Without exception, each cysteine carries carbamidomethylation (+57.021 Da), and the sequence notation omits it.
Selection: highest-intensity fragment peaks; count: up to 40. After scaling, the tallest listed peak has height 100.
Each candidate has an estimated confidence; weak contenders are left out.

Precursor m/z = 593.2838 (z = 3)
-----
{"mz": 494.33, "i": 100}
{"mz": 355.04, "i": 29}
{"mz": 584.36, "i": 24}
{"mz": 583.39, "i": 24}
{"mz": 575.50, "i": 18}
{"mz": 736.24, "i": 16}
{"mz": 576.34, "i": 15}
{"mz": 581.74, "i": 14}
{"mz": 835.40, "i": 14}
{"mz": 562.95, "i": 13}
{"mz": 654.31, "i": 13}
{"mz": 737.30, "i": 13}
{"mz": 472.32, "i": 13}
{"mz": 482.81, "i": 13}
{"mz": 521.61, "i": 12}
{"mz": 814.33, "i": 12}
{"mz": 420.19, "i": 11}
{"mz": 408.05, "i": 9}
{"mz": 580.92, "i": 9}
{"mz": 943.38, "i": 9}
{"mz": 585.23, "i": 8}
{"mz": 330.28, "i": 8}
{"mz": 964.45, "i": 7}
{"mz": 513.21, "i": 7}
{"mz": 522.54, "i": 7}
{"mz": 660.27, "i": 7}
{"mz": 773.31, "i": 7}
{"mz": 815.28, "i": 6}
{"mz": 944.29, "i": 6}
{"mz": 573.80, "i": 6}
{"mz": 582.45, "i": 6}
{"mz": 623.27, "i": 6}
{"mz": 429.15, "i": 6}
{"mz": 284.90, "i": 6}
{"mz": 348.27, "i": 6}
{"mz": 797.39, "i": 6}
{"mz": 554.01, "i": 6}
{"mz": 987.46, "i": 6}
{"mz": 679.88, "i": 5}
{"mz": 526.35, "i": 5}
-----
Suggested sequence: IAHSDVIVECAYNMR, high, 99%
Mods: only the fixed ones
Molecular formula: C75H120N22O24S2
Monoisotopic mass: 1776.8287 Da
Precursor error: +0.5 ppm
Protein's organism: Ceratopteris richardii
Measured neutral mass: 1776.830 Da
Order not shown by the fragments: I1-V6, N13-R15
Interpreted peaks:
420.19	y3
583.39	y4
654.31	y5
814.33	y6
943.38	y7
472.32	y7++
521.61	y8++
623.27	b6
736.24	b7
835.40	b8
964.45	b9
482.81	b9++
562.95	b10++
679.88	b12++
815.28	y6 isotope
944.29	y7 isotope

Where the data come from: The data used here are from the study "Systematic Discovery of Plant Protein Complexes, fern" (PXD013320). The sample is from Ceratopteris richardii. Experimental condition: run type: fraction series; material: frond extract; extract: native extract, size exclusion chromatography. The digesting enzyme was trypsin. The experiment used Orbitrap Fusion as its mass spectrometer. Fragment m/z values are accurate only to about 0.5.